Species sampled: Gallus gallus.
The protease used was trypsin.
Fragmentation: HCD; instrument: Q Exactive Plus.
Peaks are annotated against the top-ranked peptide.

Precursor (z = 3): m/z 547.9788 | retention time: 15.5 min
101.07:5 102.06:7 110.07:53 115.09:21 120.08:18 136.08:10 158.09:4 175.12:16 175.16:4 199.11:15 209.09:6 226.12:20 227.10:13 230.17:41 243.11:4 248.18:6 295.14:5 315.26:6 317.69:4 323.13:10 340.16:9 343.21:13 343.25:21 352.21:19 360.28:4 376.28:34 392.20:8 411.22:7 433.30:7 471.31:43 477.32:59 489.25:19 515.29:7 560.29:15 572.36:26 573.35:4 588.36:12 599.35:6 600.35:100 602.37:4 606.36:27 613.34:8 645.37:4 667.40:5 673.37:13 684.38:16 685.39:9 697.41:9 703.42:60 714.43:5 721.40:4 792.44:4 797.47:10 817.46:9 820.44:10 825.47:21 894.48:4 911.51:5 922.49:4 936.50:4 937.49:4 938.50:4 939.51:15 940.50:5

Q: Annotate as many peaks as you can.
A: 376.28 [y1 +K[TMT6plex]] | 477.32 [y2 +T] | 606.36 [y3 +E] | 703.42 [y4 +P] | 352.21 [y4++] | 817.46 [y5 +N] | 343.25 [b1 +[TMT6plex]-L] | 471.31 [b2 +Q] | 600.35 [b3 +E] | 697.41 [b4 +P] | 825.47 [b5 +Q] | 939.51 [b6 +N] | 588.36 [y3-H2O] | 343.21 [y4-H2O++] | 922.49 [b6-NH3] | 315.26 [a1] | 572.36 [a3] | 797.47 [a5] | 199.11 [int EP-CO] | 226.12 [int PQ] | 227.10 [int EP] | 243.11 [int QN] | 340.16 [int PQN] | 101.07 [immonium Q] | 102.06 [immonium E] | 230.17 [intact tag]

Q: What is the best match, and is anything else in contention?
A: [TMT6plex]-LQEPQNPETK[TMT6plex]
How sure: 0.99

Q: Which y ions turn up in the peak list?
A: y1, y2, y3, y4 and y5.

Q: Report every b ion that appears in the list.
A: b1, b2, b3, b4, b5 and b6.

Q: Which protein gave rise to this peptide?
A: 28S rRNA (uridine-N(3))-methyltransferase (SPOUT1, A0A1L1RXE7), residues 323 to 332.